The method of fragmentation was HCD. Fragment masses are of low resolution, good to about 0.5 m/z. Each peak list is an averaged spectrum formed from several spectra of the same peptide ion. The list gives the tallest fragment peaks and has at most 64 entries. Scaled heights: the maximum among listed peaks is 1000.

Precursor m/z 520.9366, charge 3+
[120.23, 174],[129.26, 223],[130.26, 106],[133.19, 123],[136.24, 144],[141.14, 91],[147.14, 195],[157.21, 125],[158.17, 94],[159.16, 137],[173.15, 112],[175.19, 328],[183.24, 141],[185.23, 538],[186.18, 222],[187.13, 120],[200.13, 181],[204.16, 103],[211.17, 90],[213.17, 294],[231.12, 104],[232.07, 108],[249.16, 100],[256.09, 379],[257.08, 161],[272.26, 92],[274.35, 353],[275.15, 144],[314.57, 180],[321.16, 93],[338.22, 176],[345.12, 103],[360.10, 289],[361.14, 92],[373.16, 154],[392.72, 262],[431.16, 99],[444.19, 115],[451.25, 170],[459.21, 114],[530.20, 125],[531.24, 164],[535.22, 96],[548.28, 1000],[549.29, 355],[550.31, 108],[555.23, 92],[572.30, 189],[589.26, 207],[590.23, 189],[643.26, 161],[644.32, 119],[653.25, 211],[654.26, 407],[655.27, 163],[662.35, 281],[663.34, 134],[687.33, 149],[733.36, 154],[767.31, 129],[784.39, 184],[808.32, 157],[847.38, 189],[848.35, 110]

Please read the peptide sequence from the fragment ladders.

The precursor has m/z 520.9366 and charge 3+, which gives a neutral mass of 1559.788 Da.

Series: y; read from: C-terminus; start: water plus a proton (19.018):
y1 175.19: +156.17 = R
y2 338.22: +163.03 = Y
y3 451.25: +113.03 = L/I
y4 548.28: +97.03 = P
y5 662.35: +114.07 = N
y6 733.36: +71.01 = A
y7 847.38: +114.02 = N
Intact peptide (MH+) less the final y ion: 713.42 = a stretch that the mass alone does not identify

b series (read from the N-terminus; start 1.007, a proton):
b2 213.17: +212.16 = a gap that fits D + P, or L/I + V (order open)
b 373.16: +159.99 = a gap that fits C + G (order open)
b 444.19: +71.03 = A
b 572.30: +128.11 = K/Q
b 643.26: +70.96 = A

From b 643.26, y 847.38 and the neutral mass: 71.16 = A

Combined: {212.16}{159.99}A(K/Q)AANANPLYR. These steps give only the mass of each gap. L = Leu or Ile.

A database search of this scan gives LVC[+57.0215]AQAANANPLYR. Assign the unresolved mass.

LV weighs 212.152, for the gap of 212.16.
C[+57.0215] weighs 160.031, for the gap of 159.99.
The peptide's calculated mass is 1559.788 Da.

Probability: 99%
Assigned peaks:
mz,ion
175.19,y1
185.23,a2
213.17,b2
321.16,y2-NH3
338.22,y2
373.16,b3
444.19,b4
451.25,y3
531.24,y4-NH3
548.28,y4
549.29,y4 isotope
555.23,b5-NH3
572.30,b5
643.26,b6
662.35,y5
663.34,y5 isotope
733.36,y6
847.38,y7
848.35,y7 isotope